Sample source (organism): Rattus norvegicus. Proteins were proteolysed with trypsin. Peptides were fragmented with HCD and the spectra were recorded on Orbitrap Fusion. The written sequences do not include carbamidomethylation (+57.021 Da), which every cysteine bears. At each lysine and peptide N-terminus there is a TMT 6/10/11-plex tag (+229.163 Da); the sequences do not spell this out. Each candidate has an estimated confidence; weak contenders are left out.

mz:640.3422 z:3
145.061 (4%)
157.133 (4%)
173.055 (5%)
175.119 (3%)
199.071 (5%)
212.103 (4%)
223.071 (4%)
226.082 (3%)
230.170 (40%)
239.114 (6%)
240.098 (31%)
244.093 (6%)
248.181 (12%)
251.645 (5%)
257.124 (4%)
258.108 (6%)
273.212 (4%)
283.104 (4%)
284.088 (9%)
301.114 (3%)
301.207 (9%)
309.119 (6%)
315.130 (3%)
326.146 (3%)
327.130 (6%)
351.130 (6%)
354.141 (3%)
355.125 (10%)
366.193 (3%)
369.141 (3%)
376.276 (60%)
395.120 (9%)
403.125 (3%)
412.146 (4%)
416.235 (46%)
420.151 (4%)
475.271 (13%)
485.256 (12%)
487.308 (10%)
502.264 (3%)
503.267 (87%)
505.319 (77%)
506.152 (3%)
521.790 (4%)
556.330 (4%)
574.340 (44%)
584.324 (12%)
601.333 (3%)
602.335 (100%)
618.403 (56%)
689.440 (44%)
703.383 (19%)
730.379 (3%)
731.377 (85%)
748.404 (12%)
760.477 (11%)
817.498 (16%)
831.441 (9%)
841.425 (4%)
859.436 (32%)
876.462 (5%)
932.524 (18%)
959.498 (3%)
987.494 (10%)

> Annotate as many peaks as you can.
b4 (602.34) | b3 (503.27) | b5 (731.38) | y2 (505.32) | y1 (376.28) | y3 (618.40) | b2 (416.24) | y4 (689.44) | a4 (574.34) | intact tag (230.17) | b6 (859.44) | internal EQ-H2O (240.10) | a5 (703.38) | y7 (932.52) | y6 (817.50) | a3 (475.27) | b4-H2O (584.32) | b3-H2O (485.26) | y5 (760.48) | y2-H2O (487.31) | b7 (987.49) | a6 (831.44) | b1 (301.21) | internal QD (244.09) | internal EQ (258.11) | internal DG (173.06) | a1 (273.21) | y8-H2O 2+ (521.79) | internal DG-CO (145.06) | internal QQ (257.12) | b6-H2O (841.43) | internal DGAA (315.13) | a7 (959.50) | internal QDG (301.11)

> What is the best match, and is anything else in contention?
ADSVEQQDGAALEK
Match probability: 99%